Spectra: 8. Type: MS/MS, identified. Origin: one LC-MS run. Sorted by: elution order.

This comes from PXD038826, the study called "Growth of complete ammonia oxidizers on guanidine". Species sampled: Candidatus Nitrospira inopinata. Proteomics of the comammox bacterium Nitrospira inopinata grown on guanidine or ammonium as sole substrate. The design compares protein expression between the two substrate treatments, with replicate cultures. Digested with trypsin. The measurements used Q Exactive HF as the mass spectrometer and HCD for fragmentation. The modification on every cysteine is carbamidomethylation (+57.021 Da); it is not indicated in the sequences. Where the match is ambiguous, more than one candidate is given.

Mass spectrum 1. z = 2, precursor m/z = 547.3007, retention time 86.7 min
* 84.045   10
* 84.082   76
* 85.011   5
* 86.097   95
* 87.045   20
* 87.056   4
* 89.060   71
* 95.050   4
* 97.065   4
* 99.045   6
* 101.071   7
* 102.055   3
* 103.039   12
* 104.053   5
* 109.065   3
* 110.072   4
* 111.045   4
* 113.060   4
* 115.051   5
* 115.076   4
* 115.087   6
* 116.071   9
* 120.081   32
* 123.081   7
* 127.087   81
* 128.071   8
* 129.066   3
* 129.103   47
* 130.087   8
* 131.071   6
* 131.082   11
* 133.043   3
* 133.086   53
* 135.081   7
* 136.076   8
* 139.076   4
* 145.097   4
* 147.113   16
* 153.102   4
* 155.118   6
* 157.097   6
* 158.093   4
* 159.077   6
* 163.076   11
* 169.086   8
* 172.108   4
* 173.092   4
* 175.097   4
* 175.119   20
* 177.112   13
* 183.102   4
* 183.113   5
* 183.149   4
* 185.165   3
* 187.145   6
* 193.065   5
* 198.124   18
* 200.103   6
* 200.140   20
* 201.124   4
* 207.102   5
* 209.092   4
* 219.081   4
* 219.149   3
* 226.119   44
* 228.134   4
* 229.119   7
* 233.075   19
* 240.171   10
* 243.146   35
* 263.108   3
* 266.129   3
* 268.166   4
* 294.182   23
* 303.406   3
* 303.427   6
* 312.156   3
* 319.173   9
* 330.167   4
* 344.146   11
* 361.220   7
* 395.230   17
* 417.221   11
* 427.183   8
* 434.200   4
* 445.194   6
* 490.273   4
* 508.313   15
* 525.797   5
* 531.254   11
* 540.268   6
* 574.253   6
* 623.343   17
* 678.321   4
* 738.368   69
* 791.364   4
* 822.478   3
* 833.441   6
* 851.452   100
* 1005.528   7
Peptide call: AK(carb)IDDLTFK (confidence 85%)
Molecular formula: C49H80N12O16
Protein's organism: Candidatus Nitrospira
Identified fragments: 147.113 -> y1 | 294.182 -> y2 | 395.230 -> y3 | 508.313 -> y4 | 623.343 -> y5 | 738.368 -> y6 | 851.452 -> y7 | 243.146 -> b2 | 129.103 -> y1-H2O | 130.087 -> y1-NH3 | 833.441 -> y7-H2O | 417.221 -> y7-H2O^2 | 1005.528 -> y8-NH3 | 226.119 -> b2-NH3 | 312.156 -> int. DLT-H2O | 330.167 -> int. DLT | 344.146 -> int. IDD | 445.194 -> int. DDLT | 84.082 -> immonium K-NH3 | 86.097 -> immonium L/I | 120.081 -> immonium F

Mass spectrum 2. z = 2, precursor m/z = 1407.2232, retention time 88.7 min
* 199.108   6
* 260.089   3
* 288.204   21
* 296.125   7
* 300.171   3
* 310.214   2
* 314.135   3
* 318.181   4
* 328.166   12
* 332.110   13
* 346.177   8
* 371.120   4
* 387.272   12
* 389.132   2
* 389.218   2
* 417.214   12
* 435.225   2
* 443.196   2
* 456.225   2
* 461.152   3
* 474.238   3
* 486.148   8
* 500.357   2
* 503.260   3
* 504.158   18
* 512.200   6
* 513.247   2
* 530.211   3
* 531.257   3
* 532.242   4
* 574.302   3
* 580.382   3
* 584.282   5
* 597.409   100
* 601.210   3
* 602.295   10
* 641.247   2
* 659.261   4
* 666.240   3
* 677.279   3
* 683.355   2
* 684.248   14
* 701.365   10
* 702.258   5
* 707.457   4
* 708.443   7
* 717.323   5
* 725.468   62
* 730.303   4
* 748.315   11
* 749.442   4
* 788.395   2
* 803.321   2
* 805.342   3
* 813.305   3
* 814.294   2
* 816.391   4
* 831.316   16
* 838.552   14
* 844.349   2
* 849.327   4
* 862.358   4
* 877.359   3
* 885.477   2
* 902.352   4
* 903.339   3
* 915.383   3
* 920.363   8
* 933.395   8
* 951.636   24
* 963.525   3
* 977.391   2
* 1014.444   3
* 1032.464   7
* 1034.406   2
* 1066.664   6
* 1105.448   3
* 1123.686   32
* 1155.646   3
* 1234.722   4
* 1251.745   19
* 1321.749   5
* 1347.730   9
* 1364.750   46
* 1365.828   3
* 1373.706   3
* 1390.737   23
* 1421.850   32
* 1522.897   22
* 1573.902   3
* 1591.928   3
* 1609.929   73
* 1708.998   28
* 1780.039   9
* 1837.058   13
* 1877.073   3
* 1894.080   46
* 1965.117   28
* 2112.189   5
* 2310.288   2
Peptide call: (carb)-ESEDPTFAGGAVSTGLQGDLIQPLVIR (confidence 85%)
Molecular formula: C122H197N33O43
Protein's organism: Candidatus Nitrospira
Identified fragments: 288.204 -> y2 | 387.272 -> y3 | 500.357 -> y4 | 597.409 -> y5 | 725.468 -> y6 | 838.552 -> y7 | 951.636 -> y8 | 1066.664 -> y9 | 1123.686 -> y10 | 1251.745 -> y11 | 1421.850 -> y13 | 1522.897 -> y14 | 1609.929 -> y15 | 1708.998 -> y16 | 1780.039 -> y17 | 1837.058 -> y18 | 1894.080 -> y19 | 1965.117 -> y20 | 2112.189 -> y21 | 2310.288 -> y23 | 1155.646 -> y23^2 | 260.089 -> b2 | 389.132 -> b3 | 504.158 -> b4 | 601.210 -> b5 | 702.258 -> b6 | 849.327 -> b7 | 920.363 -> b8 | 977.391 -> b9 | 1034.406 -> b10 | 1105.448 -> b11 | 580.382 -> y5-NH3 | 708.443 -> y6-NH3 | 1234.722 -> y11-NH3 | 1591.928 -> y15-H2O | 371.120 -> b3-H2O | 486.148 -> b4-H2O | 684.248 -> b6-H2O | 831.316 -> b7-H2O | 902.352 -> b8-H2O | 199.108 -> int. PT | 296.125 -> int. DPT-H2O | 310.214 -> int. PLV | 314.135 -> int. DPT | 328.166 -> int. PTF-H2O | 332.110 -> int. SED | 346.177 -> int. PTF | 417.214 -> int. PTFA | 474.238 -> int. PTFAG | 531.257 -> int. PTFAGG

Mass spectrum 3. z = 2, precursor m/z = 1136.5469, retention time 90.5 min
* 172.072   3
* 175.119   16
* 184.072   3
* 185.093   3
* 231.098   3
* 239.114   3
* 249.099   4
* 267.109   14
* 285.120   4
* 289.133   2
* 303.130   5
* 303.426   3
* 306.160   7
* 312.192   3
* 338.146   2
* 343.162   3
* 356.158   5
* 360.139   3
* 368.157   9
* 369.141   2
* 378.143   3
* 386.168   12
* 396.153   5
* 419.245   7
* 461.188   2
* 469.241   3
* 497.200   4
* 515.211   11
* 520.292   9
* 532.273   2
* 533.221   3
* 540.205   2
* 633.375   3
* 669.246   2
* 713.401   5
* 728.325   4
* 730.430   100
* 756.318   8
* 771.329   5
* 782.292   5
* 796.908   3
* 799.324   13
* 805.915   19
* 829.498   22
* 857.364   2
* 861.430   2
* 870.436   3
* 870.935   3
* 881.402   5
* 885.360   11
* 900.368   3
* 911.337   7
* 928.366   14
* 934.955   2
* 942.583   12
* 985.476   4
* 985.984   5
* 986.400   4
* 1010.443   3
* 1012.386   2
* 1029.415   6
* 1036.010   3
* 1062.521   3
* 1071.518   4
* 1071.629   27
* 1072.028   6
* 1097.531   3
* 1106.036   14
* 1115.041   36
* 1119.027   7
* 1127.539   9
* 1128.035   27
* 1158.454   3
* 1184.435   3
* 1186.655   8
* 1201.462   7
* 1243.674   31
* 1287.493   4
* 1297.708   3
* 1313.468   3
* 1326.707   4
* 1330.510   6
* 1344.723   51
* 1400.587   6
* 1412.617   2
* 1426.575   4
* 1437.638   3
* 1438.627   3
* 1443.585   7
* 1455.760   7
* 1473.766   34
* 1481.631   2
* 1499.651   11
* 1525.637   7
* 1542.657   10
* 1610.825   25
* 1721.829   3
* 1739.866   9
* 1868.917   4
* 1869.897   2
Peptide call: (carb)-SATTEEHETGDEIVPLTLMR (confidence 85%)
Molecular formula: C94H154N26O37S
Protein's organism: Candidatus Nitrospira
Identified fragments: 175.119 -> y1 | 306.160 -> y2 | 419.245 -> y3 | 520.292 -> y4 | 633.375 -> y5 | 730.430 -> y6 | 829.498 -> y7 | 942.583 -> y8 | 1071.629 -> y9 | 1186.655 -> y10 | 1243.674 -> y11 | 1344.723 -> y12 | 1473.766 -> y13 | 1610.825 -> y14 | 805.915 -> y14^2 | 1739.866 -> y15 | 870.436 -> y15^2 | 1868.917 -> y16 | 934.955 -> y16^2 | 985.476 -> y17^2 | 1036.010 -> y18^2 | 1071.518 -> y19^2 | 303.130 -> b3 | 533.221 -> b5 | 799.324 -> b7 | 928.366 -> b8 | 1029.415 -> b9 | 1201.462 -> b11 | 1330.510 -> b12 | 1443.585 -> b13 | 1542.657 -> b14 | 289.133 -> y2-NH3 | 713.401 -> y6-NH3 | 1326.707 -> y12-H2O | 1455.760 -> y13-H2O | 796.908 -> y14-H2O^2 | 861.430 -> y15-H2O^2 | 1062.521 -> y19-H2O^2 | 184.072 -> b2-H2O | 285.120 -> b3-H2O | 386.168 -> b4-H2O | 515.211 -> b5-H2O | 771.329 -> a7 | 900.368 -> a8 | 1127.539 -> precursor-H2O^2 | 1128.035 -> precursor-NH3^2 | 231.098 -> int. TE | 239.114 -> int. EH-CO | 249.099 -> int. EH-H2O | 267.109 -> int. EH | 312.192 -> int. PLT | 360.139 -> int. TEE | 368.157 -> int. HET | 378.143 -> int. EEH-H2O | 396.153 -> int. EEH | 461.188 -> int. TTEE | 497.200 -> int. TEEH | 870.935 -> y15^2 iso1 | 985.984 -> y17^2 iso1 | 1072.028 -> y19^2 iso1

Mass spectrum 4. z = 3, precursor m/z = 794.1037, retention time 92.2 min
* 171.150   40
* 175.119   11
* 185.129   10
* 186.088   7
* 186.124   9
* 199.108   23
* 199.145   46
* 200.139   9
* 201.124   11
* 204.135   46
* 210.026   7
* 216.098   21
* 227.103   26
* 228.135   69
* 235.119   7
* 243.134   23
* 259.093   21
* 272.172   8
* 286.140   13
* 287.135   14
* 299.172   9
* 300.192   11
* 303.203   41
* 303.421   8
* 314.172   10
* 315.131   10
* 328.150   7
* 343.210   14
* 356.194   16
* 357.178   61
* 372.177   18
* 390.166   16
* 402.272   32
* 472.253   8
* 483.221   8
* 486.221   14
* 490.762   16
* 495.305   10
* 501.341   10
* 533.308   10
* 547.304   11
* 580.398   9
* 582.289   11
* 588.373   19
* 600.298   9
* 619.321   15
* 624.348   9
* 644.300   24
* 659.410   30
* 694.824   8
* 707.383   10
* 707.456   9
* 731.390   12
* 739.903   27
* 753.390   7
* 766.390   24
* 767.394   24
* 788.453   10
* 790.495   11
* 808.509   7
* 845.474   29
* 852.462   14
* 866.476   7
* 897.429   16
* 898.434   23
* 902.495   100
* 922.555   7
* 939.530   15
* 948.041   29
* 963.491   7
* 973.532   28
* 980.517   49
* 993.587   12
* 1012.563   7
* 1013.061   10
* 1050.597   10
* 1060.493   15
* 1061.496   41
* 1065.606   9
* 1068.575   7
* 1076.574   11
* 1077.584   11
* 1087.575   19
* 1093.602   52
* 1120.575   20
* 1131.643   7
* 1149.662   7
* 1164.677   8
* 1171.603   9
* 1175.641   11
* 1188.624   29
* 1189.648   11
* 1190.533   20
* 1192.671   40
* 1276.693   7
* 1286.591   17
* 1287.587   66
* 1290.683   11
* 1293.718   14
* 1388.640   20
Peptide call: (carb)-ALEEPIRQIVTNAGGEASVVVGK (confidence 85%)
Molecular formula: C102H174N30O35
Protein's organism: Candidatus Nitrospira
Identified fragments: 204.135 -> y2 | 303.203 -> y3 | 402.272 -> y4 | 501.341 -> y5 | 588.373 -> y6 | 659.410 -> y7 | 788.453 -> y8 | 845.474 -> y9 | 902.495 -> y10 | 973.532 -> y11 | 1087.575 -> y12 | 1188.624 -> y13 | 948.041 -> y19^2 | 1012.563 -> y20^2 | 228.135 -> b2 | 357.178 -> b3 | 486.221 -> b4 | 852.462 -> b7 | 980.517 -> b8 | 490.762 -> b8^2 | 1093.602 -> b9 | 547.304 -> b9^2 | 1192.671 -> b10 | 1293.718 -> b11 | 739.903 -> b13^2 | 186.124 -> y2-H2O | 1171.603 -> y13-NH3 | 939.530 -> y19-NH3^2 | 1068.575 -> y21-NH3^2 | 963.491 -> b8-NH3 | 1076.574 -> b9-NH3 | 1175.641 -> b10-NH3 | 1276.693 -> b11-NH3 | 731.390 -> b13-NH3^2 | 200.139 -> a2 | 1065.606 -> a9 | 1164.677 -> a10 | 171.150 -> int. VV-CO | 186.088 -> int. NA | 199.108 -> int. EP-CO | 199.145 -> int. VV | 201.124 -> int. VT | 216.098 -> int. TN | 227.103 -> int. EP | 243.134 -> int. LE | 259.093 -> int. EE | 287.135 -> int. TNA | 315.131 -> int. AGGE | 372.177 -> int. LEE | 495.305 -> int. PIRQ | 707.456 -> int. PIRQIV | 1013.061 -> y20^2 iso1 | 1077.584 -> b9-NH3 iso1

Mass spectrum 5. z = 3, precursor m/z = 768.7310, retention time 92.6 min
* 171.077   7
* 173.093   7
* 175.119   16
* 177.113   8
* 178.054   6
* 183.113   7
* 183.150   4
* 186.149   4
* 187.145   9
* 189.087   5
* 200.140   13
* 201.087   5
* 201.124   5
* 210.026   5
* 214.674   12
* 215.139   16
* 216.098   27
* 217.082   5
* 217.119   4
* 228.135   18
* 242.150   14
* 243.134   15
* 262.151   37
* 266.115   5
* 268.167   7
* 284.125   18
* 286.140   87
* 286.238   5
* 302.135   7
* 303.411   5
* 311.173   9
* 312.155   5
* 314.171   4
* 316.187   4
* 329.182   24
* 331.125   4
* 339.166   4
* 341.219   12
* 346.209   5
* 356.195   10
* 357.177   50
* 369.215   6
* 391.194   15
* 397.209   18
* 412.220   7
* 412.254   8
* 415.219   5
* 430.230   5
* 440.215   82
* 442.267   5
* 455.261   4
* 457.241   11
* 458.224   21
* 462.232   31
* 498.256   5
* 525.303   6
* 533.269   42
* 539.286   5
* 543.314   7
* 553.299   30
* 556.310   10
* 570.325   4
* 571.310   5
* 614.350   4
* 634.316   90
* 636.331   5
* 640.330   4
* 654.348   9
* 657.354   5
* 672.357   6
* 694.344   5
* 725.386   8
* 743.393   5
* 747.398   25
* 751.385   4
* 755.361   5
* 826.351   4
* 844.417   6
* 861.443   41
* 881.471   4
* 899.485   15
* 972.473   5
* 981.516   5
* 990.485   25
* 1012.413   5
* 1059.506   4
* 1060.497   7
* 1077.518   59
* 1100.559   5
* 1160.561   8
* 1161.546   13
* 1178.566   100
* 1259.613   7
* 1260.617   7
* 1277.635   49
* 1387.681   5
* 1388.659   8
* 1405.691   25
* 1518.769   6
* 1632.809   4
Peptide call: (carb)-LEATITNLQVTSENLTAAESR (confidence 85%)
Molecular formula: C95H162N28O38
Protein's organism: Candidatus Nitrospira
Identified fragments: 175.119 -> y1 | 262.151 -> y2 | 391.194 -> y3 | 462.232 -> y4 | 533.269 -> y5 | 634.316 -> y6 | 747.398 -> y7 | 861.443 -> y8 | 990.485 -> y9 | 1077.518 -> y10 | 1178.566 -> y11 | 1277.635 -> y12 | 1405.691 -> y13 | 1518.769 -> y14 | 1632.809 -> y15 | 286.140 -> b2 | 357.177 -> b3 | 458.224 -> b4 | 571.310 -> b5 | 672.357 -> b6 | 899.485 -> b8 | 844.417 -> y8-NH3 | 972.473 -> y9-H2O | 1059.506 -> y10-H2O | 1060.497 -> y10-NH3 | 1160.561 -> y11-H2O | 1161.546 -> y11-NH3 | 1259.613 -> y12-H2O | 1260.617 -> y12-NH3 | 1387.681 -> y13-H2O | 1388.659 -> y13-NH3 | 694.344 -> y13-H2O^2 | 751.385 -> y14-NH3^2 | 339.166 -> b3-H2O | 440.215 -> b4-H2O | 553.299 -> b5-H2O | 654.348 -> b6-H2O | 881.471 -> b8-H2O | 329.182 -> a3 | 430.230 -> a4 | 543.314 -> a5 | 171.077 -> int. TS-H2O | 173.093 -> int. AT | 183.113 -> int. VT-H2O | 187.145 -> int. TI-CO | 189.087 -> int. TS | 200.140 -> int. NL-CO | 201.087 -> int. EA | 201.124 -> int. VT | 215.139 -> int. TI | 216.098 -> int. TN | 217.082 -> int. SE | 228.135 -> int. NL | 242.150 -> int. LQ | 284.125 -> int. EAT-H2O | 302.135 -> int. EAT | 316.187 -> int. TIT | 331.125 -> int. SEN | 341.219 -> int. LQV | 356.195 -> int. NLQ | 415.219 -> int. EATI | 442.267 -> int. ITNL | 455.261 -> int. NLQV | 457.241 -> int. TNLQ

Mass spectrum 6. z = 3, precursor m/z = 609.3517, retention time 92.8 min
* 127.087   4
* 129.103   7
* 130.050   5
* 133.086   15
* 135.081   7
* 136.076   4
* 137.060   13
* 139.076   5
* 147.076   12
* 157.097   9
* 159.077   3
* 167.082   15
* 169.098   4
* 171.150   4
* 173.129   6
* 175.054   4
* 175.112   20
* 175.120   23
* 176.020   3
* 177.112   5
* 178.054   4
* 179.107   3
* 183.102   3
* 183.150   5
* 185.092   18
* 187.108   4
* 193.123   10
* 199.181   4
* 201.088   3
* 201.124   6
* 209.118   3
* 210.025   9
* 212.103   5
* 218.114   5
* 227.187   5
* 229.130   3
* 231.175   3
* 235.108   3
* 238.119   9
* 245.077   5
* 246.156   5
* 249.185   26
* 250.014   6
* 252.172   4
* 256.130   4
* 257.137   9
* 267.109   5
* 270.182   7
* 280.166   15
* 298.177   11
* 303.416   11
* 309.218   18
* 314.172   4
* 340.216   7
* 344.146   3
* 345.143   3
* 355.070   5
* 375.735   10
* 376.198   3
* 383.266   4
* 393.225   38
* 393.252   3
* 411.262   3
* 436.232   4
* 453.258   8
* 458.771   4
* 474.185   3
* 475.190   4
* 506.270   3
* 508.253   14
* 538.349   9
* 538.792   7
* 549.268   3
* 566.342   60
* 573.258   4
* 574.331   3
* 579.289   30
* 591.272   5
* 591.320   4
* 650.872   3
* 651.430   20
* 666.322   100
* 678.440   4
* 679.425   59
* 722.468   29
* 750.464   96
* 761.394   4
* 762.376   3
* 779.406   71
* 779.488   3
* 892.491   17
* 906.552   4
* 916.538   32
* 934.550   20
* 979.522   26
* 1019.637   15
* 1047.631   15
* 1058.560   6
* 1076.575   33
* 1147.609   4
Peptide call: (carb)-GRPVLIAPSILSADFAR (confidence 85%)
Molecular formula: C82H136N24O23
Protein's organism: Candidatus Nitrospira
Identified fragments: 175.120 -> y1 | 246.156 -> y2 | 393.225 -> y3 | 508.253 -> y4 | 579.289 -> y5 | 666.322 -> y6 | 779.406 -> y7 | 892.491 -> y8 | 979.522 -> y9 | 1076.575 -> y10 | 538.792 -> y10^2 | 1147.609 -> y11 | 257.137 -> b2 | 453.258 -> b4 | 566.342 -> b5 | 679.425 -> b6 | 340.216 -> b6^2 | 750.464 -> b7 | 375.735 -> b7^2 | 934.550 -> b9 | 1047.631 -> b10 | 229.130 -> y2-NH3 | 376.198 -> y3-NH3 | 761.394 -> y7-H2O | 762.376 -> y7-NH3 | 1058.560 -> y10-H2O | 436.232 -> b4-NH3 | 916.538 -> b9-H2O | 458.771 -> b9-H2O^2 | 538.349 -> a5 | 651.430 -> a6 | 722.468 -> a7 | 906.552 -> a9 | 1019.637 -> a10 | 157.097 -> int. PS-CO | 159.077 -> int. SA | 167.082 -> int. PS-H2O | 169.098 -> int. AP | 173.129 -> int. SI-CO | 185.092 -> int. PS | 201.124 -> int. SI | 238.119 -> int. APS-H2O | 256.130 -> int. APS | 280.166 -> int. PSI-H2O | 298.177 -> int. PSI | 411.262 -> int. PSIL

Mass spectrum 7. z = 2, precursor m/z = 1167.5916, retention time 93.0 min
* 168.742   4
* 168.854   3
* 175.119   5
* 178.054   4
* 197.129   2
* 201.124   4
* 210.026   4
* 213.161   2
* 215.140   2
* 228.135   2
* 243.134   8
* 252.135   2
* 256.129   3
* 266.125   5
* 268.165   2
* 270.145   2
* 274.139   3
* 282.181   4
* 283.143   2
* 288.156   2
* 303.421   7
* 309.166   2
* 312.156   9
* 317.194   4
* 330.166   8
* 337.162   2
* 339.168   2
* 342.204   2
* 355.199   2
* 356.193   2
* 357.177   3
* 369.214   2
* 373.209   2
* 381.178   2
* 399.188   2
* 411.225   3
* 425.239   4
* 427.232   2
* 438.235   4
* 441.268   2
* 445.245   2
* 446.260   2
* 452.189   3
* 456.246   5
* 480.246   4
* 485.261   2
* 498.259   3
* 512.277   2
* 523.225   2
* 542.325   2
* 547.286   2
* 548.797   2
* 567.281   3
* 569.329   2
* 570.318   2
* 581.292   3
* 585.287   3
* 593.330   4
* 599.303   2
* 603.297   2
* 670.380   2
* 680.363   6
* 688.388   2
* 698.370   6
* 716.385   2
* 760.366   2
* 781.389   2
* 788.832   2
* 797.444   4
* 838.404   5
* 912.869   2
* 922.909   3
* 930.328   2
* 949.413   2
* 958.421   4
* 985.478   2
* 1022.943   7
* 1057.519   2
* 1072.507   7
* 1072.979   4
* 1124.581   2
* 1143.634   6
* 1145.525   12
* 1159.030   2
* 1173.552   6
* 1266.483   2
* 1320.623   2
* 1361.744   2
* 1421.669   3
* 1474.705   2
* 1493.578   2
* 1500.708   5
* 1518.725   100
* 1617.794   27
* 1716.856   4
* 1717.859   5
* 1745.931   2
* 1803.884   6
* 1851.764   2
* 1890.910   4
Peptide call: LESLSSVVPTFTSFGFSTEAAR as its M+1 isotope (confidence 99%)
Molecular formula: C105H161N25O35
Protein's organism: Candidatus Nitrospira
Identified fragments: 175.119 -> y1 | 317.194 -> y3 | 547.286 -> y5 | 781.389 -> y7 | 838.404 -> y8 | 985.478 -> y9 | 1072.507 -> y10 | 1173.552 -> y11 | 1320.623 -> y12 | 1421.669 -> y13 | 1518.725 -> y14 | 1617.794 -> y15 | 1716.856 -> y16 | 1803.884 -> y17 | 1890.910 -> y18 | 243.134 -> b2 | 330.166 -> b3 | 716.385 -> b7 | 1500.708 -> y14-H2O | 312.156 -> b3-H2O | 425.239 -> b4-H2O | 512.277 -> b5-H2O | 599.303 -> b6-H2O | 698.370 -> b7-H2O | 797.444 -> b8-H2O | 215.140 -> a2 | 688.388 -> a7 | 197.129 -> int. VP | 201.124 -> int. SL | 256.129 -> int. SSV-H2O | 270.145 -> int. SLS-H2O | 274.139 -> int. SSV | 288.156 -> int. SLS | 373.209 -> int. SSVV | 445.245 -> int. VPTF | 1717.859 -> y16 iso1

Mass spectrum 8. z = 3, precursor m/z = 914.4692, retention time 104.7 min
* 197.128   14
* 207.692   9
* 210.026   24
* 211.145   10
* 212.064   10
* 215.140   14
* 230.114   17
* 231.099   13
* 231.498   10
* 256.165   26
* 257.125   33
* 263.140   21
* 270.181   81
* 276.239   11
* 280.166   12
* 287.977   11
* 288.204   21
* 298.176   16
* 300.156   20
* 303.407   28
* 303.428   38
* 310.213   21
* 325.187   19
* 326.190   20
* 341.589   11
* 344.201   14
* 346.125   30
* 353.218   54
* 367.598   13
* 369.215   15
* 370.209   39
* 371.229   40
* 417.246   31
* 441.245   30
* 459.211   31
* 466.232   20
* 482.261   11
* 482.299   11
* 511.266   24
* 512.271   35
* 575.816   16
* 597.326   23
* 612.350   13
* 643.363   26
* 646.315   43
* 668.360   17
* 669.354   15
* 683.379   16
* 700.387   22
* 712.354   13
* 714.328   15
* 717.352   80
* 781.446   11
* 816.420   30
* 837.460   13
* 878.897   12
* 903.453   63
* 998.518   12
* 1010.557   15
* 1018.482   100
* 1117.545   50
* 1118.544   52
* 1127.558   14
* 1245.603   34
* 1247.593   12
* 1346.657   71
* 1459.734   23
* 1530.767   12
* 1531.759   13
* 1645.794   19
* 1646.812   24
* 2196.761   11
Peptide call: (carb)-LLTEDPLSALDALTQVDSVANDELR (confidence 90%)
Molecular formula: C116H193N31O45
Protein's organism: Candidatus Nitrospira
Identified fragments: 288.204 -> y2 | 417.246 -> y3 | 646.315 -> y5 | 717.352 -> y6 | 816.420 -> y7 | 903.453 -> y8 | 1018.482 -> y9 | 1117.545 -> y10 | 1245.603 -> y11 | 1346.657 -> y12 | 1459.734 -> y13 | 1530.767 -> y14 | 1645.794 -> y15 | 270.181 -> b2 | 371.229 -> b3 | 712.354 -> b6 | 353.218 -> b3-H2O | 482.261 -> b4-H2O | 197.128 -> int. LT-H2O | 211.145 -> int. PL | 215.140 -> int. LT | 230.114 -> int. TQ | 231.099 -> int. TE | 280.166 -> int. PLS-H2O | 298.176 -> int. PLS | 300.156 -> int. ALD | 346.125 -> int. TED | 369.215 -> int. PLSA | 459.211 -> int. LTED | 482.299 -> int. PLSAL | 597.326 -> int. PLSALD | 1118.544 -> y10 iso1 | 1531.759 -> y14 iso1